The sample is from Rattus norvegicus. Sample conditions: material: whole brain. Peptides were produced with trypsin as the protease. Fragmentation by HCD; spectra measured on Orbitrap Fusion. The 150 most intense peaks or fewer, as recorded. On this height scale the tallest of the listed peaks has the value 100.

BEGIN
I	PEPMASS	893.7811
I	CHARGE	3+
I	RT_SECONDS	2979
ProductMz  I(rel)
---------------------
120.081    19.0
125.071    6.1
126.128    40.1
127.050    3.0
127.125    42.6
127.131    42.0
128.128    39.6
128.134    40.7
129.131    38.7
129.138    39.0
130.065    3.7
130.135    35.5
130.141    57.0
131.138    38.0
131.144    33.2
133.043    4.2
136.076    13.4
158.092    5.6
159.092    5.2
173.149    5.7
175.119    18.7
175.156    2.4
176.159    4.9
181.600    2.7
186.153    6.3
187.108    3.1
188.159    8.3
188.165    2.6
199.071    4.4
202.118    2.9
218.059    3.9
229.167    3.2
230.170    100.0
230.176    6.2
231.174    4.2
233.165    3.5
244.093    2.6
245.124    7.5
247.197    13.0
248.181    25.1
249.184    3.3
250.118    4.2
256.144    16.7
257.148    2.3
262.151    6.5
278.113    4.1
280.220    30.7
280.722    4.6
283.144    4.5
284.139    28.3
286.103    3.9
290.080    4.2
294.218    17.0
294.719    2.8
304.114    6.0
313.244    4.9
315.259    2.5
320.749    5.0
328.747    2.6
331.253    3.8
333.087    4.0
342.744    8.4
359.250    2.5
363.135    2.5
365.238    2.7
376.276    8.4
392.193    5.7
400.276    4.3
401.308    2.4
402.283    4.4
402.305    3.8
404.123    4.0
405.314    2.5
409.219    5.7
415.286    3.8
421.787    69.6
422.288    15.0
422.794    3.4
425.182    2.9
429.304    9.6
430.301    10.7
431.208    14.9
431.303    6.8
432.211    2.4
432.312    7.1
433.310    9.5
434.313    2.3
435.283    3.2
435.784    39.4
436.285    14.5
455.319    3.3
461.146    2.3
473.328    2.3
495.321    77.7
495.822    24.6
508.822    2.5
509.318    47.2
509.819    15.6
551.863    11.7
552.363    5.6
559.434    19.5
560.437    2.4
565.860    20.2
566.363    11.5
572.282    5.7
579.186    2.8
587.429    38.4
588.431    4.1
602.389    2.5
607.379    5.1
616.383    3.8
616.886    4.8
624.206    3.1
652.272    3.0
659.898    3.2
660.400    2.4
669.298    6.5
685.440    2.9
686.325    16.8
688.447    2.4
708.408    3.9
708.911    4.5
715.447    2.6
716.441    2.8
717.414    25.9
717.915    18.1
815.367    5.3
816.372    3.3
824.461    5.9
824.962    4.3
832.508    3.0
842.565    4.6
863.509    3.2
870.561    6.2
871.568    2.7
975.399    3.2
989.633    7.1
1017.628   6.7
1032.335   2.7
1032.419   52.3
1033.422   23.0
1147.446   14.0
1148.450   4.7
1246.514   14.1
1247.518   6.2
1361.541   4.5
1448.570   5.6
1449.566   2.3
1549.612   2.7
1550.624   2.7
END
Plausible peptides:
1. [+229.1629]-K[+229.1629]PWFLTSDVDGC[+57.0215]ENYFSR	secure
Modified residues: a TMT 6/10/11-plex tag on the N-terminus, a TMT 6/10/11-plex tag on K1 and carbamidomethylation on C12; Monoisotopic mass: 2678.3205 Da; Precursor error: +0.4 ppm; Share of listed intensity explained: 72%; Bond coverage: 17 of 17; Protein's organism: Rattus norvegicus; Precursor neutral mass: 2678.321 Da; Stretches of unproven order: none
What each peak is:
230.17,whole tag
130.14,reporter
1032.42,y_8
509.32,b_4^2+
127.13,reporter
127.13,reporter
128.13,reporter
126.13,reporter
128.13,reporter
435.78,b_3^2+
129.14,reporter
129.13,reporter
587.43,b_1
131.14,reporter
130.14,reporter
131.14,reporter
284.14,internal-PW
717.41,b_8^2+
1033.42,y_8 isotope
565.86,b_5^2+
559.43,a_1
120.08,immonium F
175.12,y_1
717.92,b_8^2+ isotope
294.22,b_1^2+
686.33,y_5
256.14,internal-PW-CO
509.82,b_4^2+ isotope
431.21,internal-PWF
436.29,b_3^2+ isotope
1246.51,y_10
1147.45,y_9
136.08,immonium Y
566.36,b_5^2+ isotope
342.74,b_2^2+
245.12,y_2-NH3
989.63,a_4
1017.63,b_4
669.30,y_5-NH3
262.15,y_2
1247.52,y_10 isotope
870.56,b_3
304.11,internal-TSD
824.46,b_10^2+
409.22,y_3
572.28,y_4
392.19,y_3-NH3
158.09,y_1-NH3
1448.57,y_12
815.37,y_6
159.09,immonium W
607.38,b_6-H2O^2+
616.89,b_6^2+ isotope
1148.45,y_9 isotope
842.57,a_3
708.91,b_8-H2O^2+ isotope
1361.54,y_11
824.96,b_10^2+ isotope
250.12,internal-NY-CO
290.08,internal-C[+57.0215]E
231.17,whole tag isotope
133.04,immonium C(cam)
278.11,internal-NY
588.43,b_1 isotope
333.09,internal-DGC[+57.0215]
404.12,internal-C[+57.0215]EN
218.06,internal-GC[+57.0215]
286.10,internal-TSD-H2O
708.41,b_8-H2O^2+
616.38,b_6^2+
816.37,y_6 isotope
975.40,y_7
659.90,b_7^2+
425.18,internal-NYF
294.72,b_1^2+ isotope
1549.61,y_13
1550.62,y_13 isotope
871.57,b_3 isotope
244.09,internal-EN
560.44,a_1 isotope
432.21,internal-PWF isotope
660.40,b_7^2+ isotope
257.15,internal-PW-CO isotope
461.15,internal-GC[+57.0215]EN
1449.57,y_12 isotope